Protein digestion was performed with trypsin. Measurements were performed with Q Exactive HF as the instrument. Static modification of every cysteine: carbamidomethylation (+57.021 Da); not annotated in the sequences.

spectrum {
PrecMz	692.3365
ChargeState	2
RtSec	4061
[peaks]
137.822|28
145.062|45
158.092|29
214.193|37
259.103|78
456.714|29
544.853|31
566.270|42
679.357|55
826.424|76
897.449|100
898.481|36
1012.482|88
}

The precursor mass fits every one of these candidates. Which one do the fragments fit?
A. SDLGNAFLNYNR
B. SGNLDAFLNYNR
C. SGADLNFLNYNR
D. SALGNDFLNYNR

SGNLDAFLNYNR, choice B. Matched b and y fragment ions: 4 for A, 7 for B, 4 for C and 3 for D.

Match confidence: 99%
Fragment matches:
- 145.062: b2
- 158.092: y1-NH3
- 259.103: b3
- 566.270: y4
- 679.357: y5
- 826.424: y6
- 897.449: y7
- 1012.482: y8